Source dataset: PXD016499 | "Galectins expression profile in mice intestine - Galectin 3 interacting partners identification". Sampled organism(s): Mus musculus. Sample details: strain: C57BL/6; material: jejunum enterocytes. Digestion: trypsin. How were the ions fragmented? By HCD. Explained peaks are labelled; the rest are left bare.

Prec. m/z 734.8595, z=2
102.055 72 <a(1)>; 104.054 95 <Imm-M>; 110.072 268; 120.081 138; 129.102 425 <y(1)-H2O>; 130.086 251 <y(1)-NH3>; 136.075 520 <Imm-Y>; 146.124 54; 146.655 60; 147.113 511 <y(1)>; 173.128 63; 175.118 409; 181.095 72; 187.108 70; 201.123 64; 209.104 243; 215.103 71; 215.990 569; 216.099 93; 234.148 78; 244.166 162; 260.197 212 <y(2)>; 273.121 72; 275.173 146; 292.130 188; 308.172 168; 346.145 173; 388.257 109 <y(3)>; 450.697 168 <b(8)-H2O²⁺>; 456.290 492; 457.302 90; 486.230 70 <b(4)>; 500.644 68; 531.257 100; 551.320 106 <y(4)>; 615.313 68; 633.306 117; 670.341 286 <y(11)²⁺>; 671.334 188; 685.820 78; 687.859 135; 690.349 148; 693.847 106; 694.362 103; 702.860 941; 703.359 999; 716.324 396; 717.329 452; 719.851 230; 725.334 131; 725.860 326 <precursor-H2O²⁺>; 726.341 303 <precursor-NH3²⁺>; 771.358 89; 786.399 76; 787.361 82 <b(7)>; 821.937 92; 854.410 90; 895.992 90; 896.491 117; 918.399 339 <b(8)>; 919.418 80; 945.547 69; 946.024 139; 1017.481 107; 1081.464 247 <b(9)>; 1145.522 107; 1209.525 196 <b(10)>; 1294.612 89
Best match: [+42.0106]-SRAEAETMYQIK
Estimated confidence: weak
Other contenders: none in contention
Precursor neutral mass: 1467.704 Da